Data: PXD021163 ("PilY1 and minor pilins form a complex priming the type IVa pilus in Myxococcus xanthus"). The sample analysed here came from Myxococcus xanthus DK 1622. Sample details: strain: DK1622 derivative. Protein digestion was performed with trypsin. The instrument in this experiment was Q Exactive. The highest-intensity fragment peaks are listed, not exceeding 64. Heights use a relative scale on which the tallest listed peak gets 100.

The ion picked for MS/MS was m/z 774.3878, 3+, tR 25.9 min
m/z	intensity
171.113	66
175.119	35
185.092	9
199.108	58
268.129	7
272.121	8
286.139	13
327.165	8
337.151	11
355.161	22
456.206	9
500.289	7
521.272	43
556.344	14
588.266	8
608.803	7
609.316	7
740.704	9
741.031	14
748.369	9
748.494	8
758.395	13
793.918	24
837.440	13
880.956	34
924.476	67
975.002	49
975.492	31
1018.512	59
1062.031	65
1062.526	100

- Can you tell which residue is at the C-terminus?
  It is arginine (R).

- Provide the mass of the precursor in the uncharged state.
  2320.142 Da, which is the difference m/z − 1.00728 multiplied by 3.

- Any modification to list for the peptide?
  No, none.

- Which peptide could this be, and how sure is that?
  TPSSTSSSATVVSRGPAPGYQQR
Conf.: 99%

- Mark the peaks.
  m/z 175.119: y1
m/z 748.369: y6
m/z 608.803: y11^2+
m/z 758.395: y14^2+
m/z 793.918: y15^2+
m/z 837.440: y16^2+
m/z 880.956: y17^2+
m/z 924.476: y18^2+
m/z 975.002: y19^2+
m/z 1018.512: y20^2+
m/z 1062.031: y21^2+
m/z 740.704: y22^3+
m/z 199.108: b2
m/z 286.139: b3
m/z 268.129: b3-H2O
m/z 355.161: b4-H2O
m/z 456.206: b5-H2O
m/z 171.113: a2
m/z 185.092: internal-PS
m/z 1062.526: y21^2+ iso1